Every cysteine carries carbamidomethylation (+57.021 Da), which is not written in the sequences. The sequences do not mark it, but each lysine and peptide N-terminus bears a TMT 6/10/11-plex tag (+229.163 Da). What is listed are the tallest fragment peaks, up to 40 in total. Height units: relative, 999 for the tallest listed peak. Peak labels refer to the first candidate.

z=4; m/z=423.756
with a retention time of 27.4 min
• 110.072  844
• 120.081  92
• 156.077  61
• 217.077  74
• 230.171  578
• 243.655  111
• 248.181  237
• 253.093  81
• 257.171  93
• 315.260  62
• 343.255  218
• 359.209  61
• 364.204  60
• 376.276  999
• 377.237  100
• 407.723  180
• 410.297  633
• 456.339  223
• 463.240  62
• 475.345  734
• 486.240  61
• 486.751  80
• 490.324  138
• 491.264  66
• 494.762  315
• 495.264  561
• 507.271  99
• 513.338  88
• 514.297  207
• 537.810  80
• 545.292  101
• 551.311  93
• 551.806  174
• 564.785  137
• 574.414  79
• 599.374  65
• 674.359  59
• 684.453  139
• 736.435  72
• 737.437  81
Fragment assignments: y1+ (376.276); y2+ (475.345); y3+ (574.414); b1+ (377.237); b2+ (514.297); b6++ (491.264); immonium H (110.072); immonium F (120.081); whole tag (230.171)
ID: FHPLQEHVVK
Confidence in the match: high
Chemical formula: C74[13C]8H128N18[15N]2O18 | Source protein: SPT6 homolog, histone chaperone and transcription elongation factor (Supt6h, F1LR36) | Location: 942-951 | Order not shown by the fragments: P3-E6

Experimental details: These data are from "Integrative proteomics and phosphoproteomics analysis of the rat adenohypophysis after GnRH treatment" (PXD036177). The origin of the sample is Rattus norvegicus. The sample: material: adenohypophysis; multiplexed conditions: negative control and GnRH (gonadorelin) treated. The proteins were cleaved with trypsin. Precursors were fragmented using HCD; instrument: Q Exactive HF.